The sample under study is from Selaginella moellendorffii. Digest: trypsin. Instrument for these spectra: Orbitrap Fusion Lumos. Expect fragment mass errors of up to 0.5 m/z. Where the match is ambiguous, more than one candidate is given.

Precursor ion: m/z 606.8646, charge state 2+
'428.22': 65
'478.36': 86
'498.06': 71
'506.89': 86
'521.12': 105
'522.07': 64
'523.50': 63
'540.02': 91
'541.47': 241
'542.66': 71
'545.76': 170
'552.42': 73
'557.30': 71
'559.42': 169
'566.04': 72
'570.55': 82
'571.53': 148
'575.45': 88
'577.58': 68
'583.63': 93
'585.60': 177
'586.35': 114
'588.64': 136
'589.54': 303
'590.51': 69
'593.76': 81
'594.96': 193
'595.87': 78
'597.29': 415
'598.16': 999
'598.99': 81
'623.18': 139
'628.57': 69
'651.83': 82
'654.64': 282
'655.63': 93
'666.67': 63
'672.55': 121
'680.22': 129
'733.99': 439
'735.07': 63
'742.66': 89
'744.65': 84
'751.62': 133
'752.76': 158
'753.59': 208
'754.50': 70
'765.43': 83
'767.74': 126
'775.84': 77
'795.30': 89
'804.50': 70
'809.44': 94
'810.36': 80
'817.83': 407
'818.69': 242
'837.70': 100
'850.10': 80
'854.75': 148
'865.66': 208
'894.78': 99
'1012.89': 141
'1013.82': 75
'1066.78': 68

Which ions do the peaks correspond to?
y(6)	654.64
y(7) +L	767.74
y(8) +S	854.75
y(10) +SA	1012.89
y(11)^2+ +E	571.53
b(6)	559.42
b(7) +L	672.55
b(11)	1066.78
y(5)-H2O	523.50
y(8)-NH3	837.70
b(8)-H2O	751.62
y(5) or b(6)-H2O	541.47
parent-H2O^2+	598.16
y(6) iso1	655.63
y(10) iso1	1013.82

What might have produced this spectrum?
AESASLLPIIAK (high)

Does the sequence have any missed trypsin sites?
No.